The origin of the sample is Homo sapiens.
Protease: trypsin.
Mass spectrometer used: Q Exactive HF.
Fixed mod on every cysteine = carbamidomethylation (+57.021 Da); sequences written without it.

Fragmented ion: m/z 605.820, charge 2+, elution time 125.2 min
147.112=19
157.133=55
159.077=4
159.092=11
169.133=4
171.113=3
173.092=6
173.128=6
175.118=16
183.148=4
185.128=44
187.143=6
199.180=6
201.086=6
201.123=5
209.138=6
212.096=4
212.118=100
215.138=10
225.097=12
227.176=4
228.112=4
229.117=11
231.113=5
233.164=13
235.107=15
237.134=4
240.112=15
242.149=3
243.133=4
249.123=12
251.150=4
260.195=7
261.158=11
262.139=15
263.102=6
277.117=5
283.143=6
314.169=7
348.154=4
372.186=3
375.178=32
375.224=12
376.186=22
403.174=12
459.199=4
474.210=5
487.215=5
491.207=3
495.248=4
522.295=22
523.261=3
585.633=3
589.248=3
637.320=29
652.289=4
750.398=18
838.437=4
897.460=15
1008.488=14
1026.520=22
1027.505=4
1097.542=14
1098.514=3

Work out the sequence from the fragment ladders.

The neutral mass is 1209.625 Da for the 2+ precursor at m/z 605.820.

y series, C-terminal end first, starting from the mass of water plus a proton (19.018):
y1 147.112: +128.094 = K
y2 262.139: +115.027 = D
y3 375.224: +113.085 = L/I
y4 522.295: +147.071 = F
y5 637.320: +115.025 = D
y6 750.398: +113.078 = L/I
y7 897.460: +147.062 = F
y8 1026.520: +129.060 = E
y9 1097.542: +71.022 = A
Interval from the last y ion to the full peptide (MH+): 113.09 = L/I

Reading the b ions from the N-terminus, with a proton (1.007) as the start:
b2 185.128: +184.121 = a gap that could be A + L/I
b3 314.169: +129.041 = E

Answer: the peptide is LAEFIDFLDK, with calculated mass 1209.628 Da. The mass differences alone cannot distinguish L from I.

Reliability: 0.99
Assignments: 147.112 = y_1, 157.133 = a_2, 185.128 = b_2, 262.139 = y_2, 314.169 = b_3, 348.154 = internal AEF, 375.224 = y_3, 376.186 = internal FID, 522.295 = y_4, 637.320 = y_5, 750.398 = y_6, 897.460 = y_7, 1008.488 = y_8-18, 1026.520 = y_8, 1097.542 = y_9